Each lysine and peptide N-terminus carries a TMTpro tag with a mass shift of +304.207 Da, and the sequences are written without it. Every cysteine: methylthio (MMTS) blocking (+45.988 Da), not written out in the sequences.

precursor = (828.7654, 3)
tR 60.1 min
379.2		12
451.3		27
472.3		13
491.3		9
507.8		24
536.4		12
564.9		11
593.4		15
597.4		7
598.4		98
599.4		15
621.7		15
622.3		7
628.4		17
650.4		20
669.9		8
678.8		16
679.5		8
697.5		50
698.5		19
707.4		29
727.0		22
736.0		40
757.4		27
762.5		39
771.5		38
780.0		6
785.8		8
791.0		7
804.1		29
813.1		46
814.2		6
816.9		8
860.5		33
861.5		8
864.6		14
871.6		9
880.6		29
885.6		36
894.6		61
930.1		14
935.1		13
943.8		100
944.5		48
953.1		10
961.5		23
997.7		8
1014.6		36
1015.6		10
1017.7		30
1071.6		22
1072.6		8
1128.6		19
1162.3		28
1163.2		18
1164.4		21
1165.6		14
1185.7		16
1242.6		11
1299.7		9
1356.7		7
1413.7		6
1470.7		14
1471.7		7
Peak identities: no ion series assigned
Hits: unknown
Precursor neutral mass: 2483.274 Da

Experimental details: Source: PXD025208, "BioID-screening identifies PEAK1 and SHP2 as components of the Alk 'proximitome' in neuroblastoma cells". The sample was obtained from Homo sapiens. Sample details: strain: neuroblastoma cell line expressing inducible ALK-BirA*; material: cells; extract: streptavidin pull-down of biotinylated proteins. The proteins underwent trypsin digestion. Spectra from Orbitrap Fusion Lumos, fragmentation method CID. MS2 resolution: low (0.5 m/z tolerance).